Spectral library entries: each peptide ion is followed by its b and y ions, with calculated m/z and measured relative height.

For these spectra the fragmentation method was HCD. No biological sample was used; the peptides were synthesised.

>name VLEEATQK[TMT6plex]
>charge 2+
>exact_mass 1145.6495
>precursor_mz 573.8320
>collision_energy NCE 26
         n    Ion m/z     height        ion
-------------------------------------------
         1    213.160         52         b2
         2    342.202         25         b3
         3    376.276         64         y1
         4    403.234          7       y5²⁺
         5    467.756         27       y6²⁺
         6    471.245         19         b4
         7    504.334         62         y2
         8    524.298         13       y7²⁺
         9    542.282         16         b5
        10    605.382        100         y3
        11    643.330          6         b6
        12    676.419         56         y4
        13    805.462         51         y5
        14    934.504         42         y6

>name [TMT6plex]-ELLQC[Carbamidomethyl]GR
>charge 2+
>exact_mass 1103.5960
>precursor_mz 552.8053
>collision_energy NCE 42
         n    Ion m/z     height        ion
-------------------------------------------
         1    175.119        100         y1
         2    232.140          9         y2
         3    359.213         42         b1
         4    392.171          5         y3
         5    472.297         52         b2
         6    520.230          6         y4
         7    585.381         36         b3
         8    633.314         11         y5
         9    713.440         16         b4
        10    746.398         21         y6

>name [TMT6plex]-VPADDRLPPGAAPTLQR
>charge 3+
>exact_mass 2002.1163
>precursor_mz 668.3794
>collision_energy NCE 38
         n    Ion m/z     height        ion
-------------------------------------------
         1    175.119         30         y1
         2    303.178          3         y2
         3    329.239         84         b1
         4    343.203          1       y6²⁺
         5    416.262          2         y3
         6    426.291          1         b2
         7    442.245         49       b6²⁺
         8    455.759          7       y9²⁺
         9    497.328          5         b3
        10    498.787          7       b7²⁺
        11    504.285         34      y10²⁺
        12    547.314          3       b8²⁺
        13    612.355         51         b4
        14    614.362         13         y5
        15    624.351          4      b10²⁺
        16    638.878         44      y12²⁺
        17    659.869          9      b11²⁺
        18    685.399          4         y6
        19    695.388         17      b12²⁺
        20    696.391        100      y13²⁺
        21    727.382         11         b5
        22    743.914          2      b13²⁺
        23    753.905          3      y14²⁺
        24    756.436          2         y7
        25    789.423          2      y15²⁺
        26    794.438         10      b14²⁺
        27    813.458          6         y8
        28    837.950         62      y16²⁺
        29    850.980          4      b15²⁺
        30    910.510         17         y9
        31    915.010          6      b16²⁺
        32   1007.563         33        y10
        33   1120.647          8        y11

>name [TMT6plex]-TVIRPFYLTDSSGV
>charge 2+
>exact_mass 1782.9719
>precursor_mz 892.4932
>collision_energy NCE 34
         n    Ion m/z     height        ion
-------------------------------------------
         1    175.108          5         y2
         2    262.140          4         y3
         3    331.218          9         b1
         4    430.286          7         b2
         5    543.370          5         b3
         6    553.832          5       b7²⁺
         7    610.374          7       b8²⁺
         8    660.898          7       b9²⁺
         9    699.471          6         b4
        10    718.411        100      b10²⁺
        11    761.927         20      b11²⁺
        12    805.443         15      b12²⁺
        13    833.954         18      b13²⁺
        14   1106.656          4         b7
        15   1219.740          5         b8
        16   1354.700          3        y12
        17   1435.815          6        b10
        18   1453.769          4        y13

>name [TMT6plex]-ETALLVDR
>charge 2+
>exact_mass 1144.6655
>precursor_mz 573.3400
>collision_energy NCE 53
         n    Ion m/z     height        ion
-------------------------------------------
         1    175.119        100         y1
         2    290.146          9         y2
         3    359.213         34         b1
         4    389.214          3         y3
         5    460.260         55         b2
         6    502.298          5         y4
         7    531.298         78         b3
         8    615.382          5         y5
         9    644.382         21         b4
        10    686.420          2         y6
        11    757.466          2         b5

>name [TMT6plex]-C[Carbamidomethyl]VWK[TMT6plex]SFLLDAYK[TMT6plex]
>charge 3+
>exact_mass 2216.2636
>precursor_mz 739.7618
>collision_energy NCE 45
         n    Ion m/z     height        ion
-------------------------------------------
         1    363.205          5       y4²⁺
         2    376.276         62         y1
         3    390.201        100         b1
         4    489.269         58         b2
         5    516.807         19       b4²⁺
         6    539.339         25         y2
         7    560.323         28       b5²⁺
         8    610.376         63         y3
         9    633.857         21       b6²⁺
        10    675.349         28         b3
        11    690.399         10       b7²⁺
        12    725.403         24         y4
        13    746.941          3       b8²⁺
        14    804.455         20       b9²⁺
        15    838.487         16         y5
        16    951.571          7         y6
        17   1032.606          7         b4
        18   1098.640          5         y7
        19   1119.639         11         b5
        20   1185.672         11         y8
        21   1266.707          3         b6

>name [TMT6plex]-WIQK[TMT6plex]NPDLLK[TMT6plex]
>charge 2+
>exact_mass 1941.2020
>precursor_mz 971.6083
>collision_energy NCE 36
         n    Ion m/z     height        ion
-------------------------------------------
         1    376.276        100         y1
         2    416.250         47         b1
         3    489.360         20         y2
         4    529.334         32         b2
         5    564.850          8       b5²⁺
         6    602.444         58         y3
         7    643.416         13       y7²⁺
         8    657.392         13         b3
         9    670.890         44       b7²⁺
        10    707.445         10       y8²⁺
        11    727.432         16       b8²⁺
        12    763.987         20       y9²⁺
        13    783.974         11       b9²⁺
        14    814.524         55         y5
        15    928.567         31         y6
        16   1014.650         23         b4
        17   1128.693         60         b5
        18   1285.824         12         y7
        19   1340.773         55         b7
        20   1413.883         18         y8
        21   1453.857         16         b8
        22   1526.967         15         y9
        23   1566.941         16         b9

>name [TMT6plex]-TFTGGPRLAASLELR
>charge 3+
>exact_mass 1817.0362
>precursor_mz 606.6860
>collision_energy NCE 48
         n    Ion m/z     height        ion
-------------------------------------------
         1    175.119        100         y1
         2    288.203         89         y2
         3    331.218         27         b1
         4    417.246          4         y3
         5    473.769          7       b7²⁺
         6    478.286         17         b2
         7    530.330          5         y4
         8    563.341          1      y10²⁺
         9    565.830          5       b9²⁺
        10    579.334         11         b3
        11    601.348          7      b10²⁺
        12    617.362          7         y5
        13    620.362          1      y12²⁺
        14    636.355         19         b4
        15    644.864         11      b11²⁺
        16    670.886          1      y13²⁺
        17    688.399         10         y6
        18    693.377         22         b5
        19    701.406          3      b12²⁺
        20    744.420          1      y14²⁺
        21    759.436         15         y7
        22    765.927          1      b13²⁺
        23    790.430          1         b6
        24    872.520          9         y8

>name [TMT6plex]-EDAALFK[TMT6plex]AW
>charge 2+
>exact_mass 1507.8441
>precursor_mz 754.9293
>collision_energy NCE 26
         n    Ion m/z     height        ion
-------------------------------------------
         1    359.213         10         b1
         2    474.240         56         b2
         3    545.277         12         b3
         4    616.314         23         b4
         5    617.366         72       b7²⁺
         6    633.392         15         y3
         7    652.884        100       b8²⁺
         8    729.398         24         b5
         9    780.461         27         y4
        10    876.466         19         b6
        11    893.545         16         y5
        12    964.582         19         y6
        13   1035.619         59         y7
        14   1150.646         24         y8

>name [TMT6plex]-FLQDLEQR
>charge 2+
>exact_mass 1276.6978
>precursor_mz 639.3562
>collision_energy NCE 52
         n    Ion m/z     height        ion
-------------------------------------------
         1    175.119         86         y1
         2    303.178         76         y2
         3    377.239        100         b1
         4    432.220          5         y3
         5    490.323         41         b2
         6    545.304         25         y4
         7    618.381         17         b3
         8    660.331          3         y5
         9    733.408         51         b4
        10    901.474          1         y7

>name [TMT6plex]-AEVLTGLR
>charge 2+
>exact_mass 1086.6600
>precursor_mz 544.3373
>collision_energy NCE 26
         n    Ion m/z     height        ion
-------------------------------------------
         1    175.119        100         y1
         2    301.207         25         b1
         3    430.250         43         b2
         4    446.272         13         y4
         5    529.318         31         b3
         6    559.356         14         y5
         7    642.402         46         b4
         8    658.425         46         y6
         9    743.450         35         b5
        10    787.467         37         y7
        11    800.472         89         b6
        12    913.556         85         b7

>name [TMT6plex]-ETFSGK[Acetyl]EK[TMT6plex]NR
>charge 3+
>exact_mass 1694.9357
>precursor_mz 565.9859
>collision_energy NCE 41
         n    Ion m/z     height        ion
-------------------------------------------
         1    175.119        100         y1
         2    289.162          8         y2
         3    323.714         21       y3²⁺
         4    359.213         46         b1
         5    388.235          6       y4²⁺
         6    460.260         42         b2
         7    501.798         11       y6²⁺
         8    545.314         32       y7²⁺
         9    607.329         27         b3
        10    618.849         16       y8²⁺
        11    646.420          4         y3
        12    669.372         40       y9²⁺
        13    694.361         15         b4
        14    704.398          9       b8²⁺
        15    751.382         20         b5
        16    761.419         45       b9²⁺
        17    921.488         13         b6
        18   1002.589          7         y6
        19   1050.531         11         b7
        20   1089.621         12         y7
        21   1236.690          3         y8

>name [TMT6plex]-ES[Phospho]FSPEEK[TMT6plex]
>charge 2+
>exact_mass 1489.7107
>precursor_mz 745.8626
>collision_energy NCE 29
         n    Ion m/z     height        ion
-------------------------------------------
         1    359.213         58         b1
         2    376.276         50         y1
         3    505.318         30         y2
         4    526.211         27         b2
         5    634.361          9         y3
         6    673.280          3         b3
         7    731.414        100         y4
         8    760.312         14         b4
         9    818.446         41         y5
        10    965.514         41         y6
        11    986.407          6         b6
        12   1115.450          6         b7
        13   1132.512          5         y7